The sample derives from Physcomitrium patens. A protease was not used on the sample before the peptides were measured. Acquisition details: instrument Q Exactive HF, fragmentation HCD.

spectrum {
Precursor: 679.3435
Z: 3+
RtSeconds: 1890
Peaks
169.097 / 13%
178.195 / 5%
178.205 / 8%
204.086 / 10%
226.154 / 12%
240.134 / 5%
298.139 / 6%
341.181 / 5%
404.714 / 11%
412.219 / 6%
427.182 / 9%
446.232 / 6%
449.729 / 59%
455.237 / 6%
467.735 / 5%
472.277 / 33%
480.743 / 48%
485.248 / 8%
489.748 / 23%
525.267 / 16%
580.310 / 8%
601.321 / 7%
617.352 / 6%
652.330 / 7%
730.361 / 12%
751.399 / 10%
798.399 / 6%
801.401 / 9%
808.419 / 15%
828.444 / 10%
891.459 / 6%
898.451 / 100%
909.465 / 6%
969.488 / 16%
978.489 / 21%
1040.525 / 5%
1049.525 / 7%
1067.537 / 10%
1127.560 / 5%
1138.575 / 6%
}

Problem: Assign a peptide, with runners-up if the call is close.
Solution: APATAPAVETSAAPAEEPKVE (prob. 99%)

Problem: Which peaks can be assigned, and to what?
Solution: b(2) at 169.10, int. PK at 226.15, b(3) at 240.13, int. PAE at 298.14, b(4) at 341.18, b(5) at 412.22, int. PAEE at 427.18, y(8)^2+ at 449.73, y(4) at 472.28, y(9)^2+ at 485.25, b(7) at 580.31, y(5) at 601.32, int. PAEEPK at 652.33, y(6) at 730.36, y(7) at 801.40, b(9) at 808.42, b(10)-H2O at 891.46, y(8) at 898.45, b(10) at 909.47, y(9) at 969.49, b(11)-H2O at 978.49, y(10) at 1040.53, b(12)-H2O at 1049.53, b(12) at 1067.54, y(11) at 1127.56, b(13) at 1138.58

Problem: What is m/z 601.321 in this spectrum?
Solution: m/z 601.321 = y(5); the last 5 residues (EPKVE), charge 1+.